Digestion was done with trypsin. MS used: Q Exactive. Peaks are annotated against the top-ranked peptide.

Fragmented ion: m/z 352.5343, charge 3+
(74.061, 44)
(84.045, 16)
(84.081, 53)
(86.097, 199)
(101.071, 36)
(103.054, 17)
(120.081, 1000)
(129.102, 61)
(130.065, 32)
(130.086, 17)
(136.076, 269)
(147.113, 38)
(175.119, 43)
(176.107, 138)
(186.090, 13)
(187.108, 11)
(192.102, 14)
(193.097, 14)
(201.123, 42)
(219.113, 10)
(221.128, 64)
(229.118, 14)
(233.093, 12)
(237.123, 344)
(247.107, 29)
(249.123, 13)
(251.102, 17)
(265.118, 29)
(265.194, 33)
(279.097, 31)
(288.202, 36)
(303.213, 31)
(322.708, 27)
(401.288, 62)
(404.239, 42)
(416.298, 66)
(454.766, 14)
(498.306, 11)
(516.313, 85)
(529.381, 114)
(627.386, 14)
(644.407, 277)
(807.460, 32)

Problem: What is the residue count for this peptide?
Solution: 8 residues.

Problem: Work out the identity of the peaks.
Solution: y1²⁺ 74.061, K-NH3 immonium 84.081, L/I immonium 86.097, F immonium 120.081, y1-H2O 129.102, y1-NH3 130.086, Y immonium 136.076, y1 147.113, internal DL-CO 201.123, a2 221.128, internal DL 229.118, internal TY-CO 237.123, internal TY-H2O 247.107, b2 249.123, internal YD-CO 251.102, internal TY 265.118, y4²⁺ 265.194, internal YD 279.097, y2 303.213, y5²⁺ 322.708, y6²⁺ 404.239, y3 416.298, y7²⁺ 454.766, internal DLLR 498.306, y4 529.381, y5-NH3 627.386, y5 644.407

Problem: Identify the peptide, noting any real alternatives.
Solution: FTYDLLRK
Confidence: 0.99
Also possible: none